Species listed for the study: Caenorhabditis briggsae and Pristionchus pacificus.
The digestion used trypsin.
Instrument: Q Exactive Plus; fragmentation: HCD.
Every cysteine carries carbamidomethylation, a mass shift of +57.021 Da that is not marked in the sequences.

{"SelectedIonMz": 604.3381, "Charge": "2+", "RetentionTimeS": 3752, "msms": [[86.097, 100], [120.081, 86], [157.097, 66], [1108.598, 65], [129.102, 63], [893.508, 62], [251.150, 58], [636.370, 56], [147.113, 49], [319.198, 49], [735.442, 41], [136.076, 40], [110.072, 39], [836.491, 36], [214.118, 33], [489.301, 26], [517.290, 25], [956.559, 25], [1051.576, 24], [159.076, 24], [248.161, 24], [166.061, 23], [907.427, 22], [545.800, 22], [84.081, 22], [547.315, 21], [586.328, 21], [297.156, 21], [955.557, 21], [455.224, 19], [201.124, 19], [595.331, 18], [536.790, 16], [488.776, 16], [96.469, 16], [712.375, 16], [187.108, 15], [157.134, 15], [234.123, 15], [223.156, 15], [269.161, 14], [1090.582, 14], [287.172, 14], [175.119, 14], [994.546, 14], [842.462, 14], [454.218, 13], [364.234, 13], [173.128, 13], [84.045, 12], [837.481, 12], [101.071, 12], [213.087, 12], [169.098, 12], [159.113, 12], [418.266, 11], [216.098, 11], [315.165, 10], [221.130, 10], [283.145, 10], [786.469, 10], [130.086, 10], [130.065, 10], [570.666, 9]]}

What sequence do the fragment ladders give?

A precursor at m/z 604.3381 with charge 2+ means a neutral mass of 1206.662 Da.

The y ladder begins at 19.018 (water plus a proton) and is read from the C-terminus:
y1 147.113: +128.095 = K
y2 248.161: +101.048 = T
y3 319.198: +71.037 = A
y4 418.266: +99.068 = V
y5 489.301: +71.035 = A
y6 636.370: +147.069 = F
y7 735.442: +99.072 = V
y8 836.491: +101.049 = T
y9 893.508: +57.017 = G
y10 994.546: +101.038 = T
y11 1051.576: +57.030 = G
y12 1108.598: +57.022 = G
MH+ minus the last y ion: 99.07 = V

Stepping through the b ions from the N-terminus, beginning from a proton (1.007):
b 157.097: +156.090 = a gap (could be R, or G + V, in either order)
b 214.118: +57.021 = G
b 315.165: +101.047 = T

VGGTGTVFAVATK matches; calculated mass 1206.661 Da.

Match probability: 99%
Peak assignments: imm. F = 120.081, b2+ = 157.097, y12+ = 1108.598, a2+ = 129.102, y9+ = 893.508, y6+ = 636.370, y1+ = 147.113, y3+ = 319.198, y7+ = 735.442, y8+ = 836.491, b3+ = 214.118, y5+ = 489.301, y11-H2O++ = 517.290, y11+ = 1051.576, internal-GT = 159.076, y2+ = 248.161, y12-H2O++ = 545.800, imm. K-NH3 = 84.081, b4-H2O+ = 297.156, b6-H2O+ = 455.224, internal-TV = 201.124, prec-H2O++ = 595.331, y10-H2O++ = 488.776, y12-H2O+ = 1090.582, a4+ = 287.172, y10+ = 994.546, internal-TV-CO = 173.128, y4+ = 418.266, internal-GGT = 216.098, b4+ = 315.165, y1-NH3+ = 130.086